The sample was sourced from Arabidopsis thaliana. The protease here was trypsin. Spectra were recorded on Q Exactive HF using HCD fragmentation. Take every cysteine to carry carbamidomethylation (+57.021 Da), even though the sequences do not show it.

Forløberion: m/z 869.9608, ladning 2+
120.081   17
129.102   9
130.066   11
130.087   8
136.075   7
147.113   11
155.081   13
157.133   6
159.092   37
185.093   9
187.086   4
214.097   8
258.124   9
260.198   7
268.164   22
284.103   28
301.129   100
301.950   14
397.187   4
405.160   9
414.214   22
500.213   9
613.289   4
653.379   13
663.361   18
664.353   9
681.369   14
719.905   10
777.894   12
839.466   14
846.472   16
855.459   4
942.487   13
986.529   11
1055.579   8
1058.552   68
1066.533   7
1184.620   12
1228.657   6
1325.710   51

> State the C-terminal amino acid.
Lysine (K)

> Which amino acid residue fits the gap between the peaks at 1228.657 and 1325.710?
gap=97.053; residue=proline (P); residue mass=97.053

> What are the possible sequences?
WNLPGLPN[Deamidated]GTELWIK
Probability correct: 98%

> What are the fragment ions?
301.129 -> b2, 1058.552 -> y9, 1325.710 -> y12, 159.092 -> imm W, 284.103 -> b2-NH3, 268.164 -> int LPG, 414.214 -> b3, 663.361 -> y12(2+), 846.472 -> y7, 681.369 -> b6, 155.081 -> int PG, 653.379 -> a6, 147.113 -> y1, 719.905 -> y13(2+), 129.102 -> y1-H2O, 130.087 -> y1-NH3, 260.198 -> y2, 1228.657 -> y11, 397.187 -> b3-NH3

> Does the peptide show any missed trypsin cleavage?
No, none.